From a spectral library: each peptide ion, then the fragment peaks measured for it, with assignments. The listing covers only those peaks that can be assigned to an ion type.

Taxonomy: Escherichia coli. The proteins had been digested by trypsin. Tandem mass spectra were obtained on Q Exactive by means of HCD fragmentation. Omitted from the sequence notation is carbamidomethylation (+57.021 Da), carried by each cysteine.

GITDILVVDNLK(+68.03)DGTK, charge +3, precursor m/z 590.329
129.103 <13> (y1-H2O)
130.086 <7> (y1-NH3)
143.118 <100> (a2)
147.113 <12> (y1)
171.113 <27> (b2)
254.150 <9> (b3-H2O)
305.183 <18> (y3)
312.155 <8> (int ITD-H2O)
330.166 <30> (int ITD)
342.201 <8> (int DIL)
369.180 <10> (b4-H2O)
387.185 <10> (b4)
420.209 <23> (y4)
443.251 <11> (int ITDI)
500.273 <9> (b5)
616.332 <36> (y5)
711.405 <7> (y6-H2O)
712.422 <11> (b7)
729.416 <10> (y6)
843.456 <13> (y7)
941.457 <7> (y8-NH3)
958.484 <23> (y8)
1057.553 <19> (y9)
1156.624 <10> (y10)
Estimated probability: 99%

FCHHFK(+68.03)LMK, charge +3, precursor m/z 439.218
104.053 <8> (imm. M)
110.072 <22> (imm. H)
120.081 <100> (imm. F)
129.102 <17> (y1-H2O)
130.086 <17> (y1-NH3)
133.044 <3> (imm. C(cam))
147.113 <14> (y1)
278.153 <9> (y2)
285.135 <2> (int HF)
298.097 <10> (int CH)
344.199 <4> (int FK(+68.03))
391.237 <2> (y3)
435.156 <4> (int CHH)
436.248 <4> (y6++)
457.278 <2> (int FK(+68.03)L)
463.206 <8> (b6++)
504.777 <4> (y7++)
554.227 <2> (a4)
582.225 <4> (b4)
584.794 <4> (y8++)
587.359 <2> (y4)
618.314 <2> (int HHFK(+68.03))
734.425 <6> (y5)
871.487 <7> (y6)
Estimated probability: 99%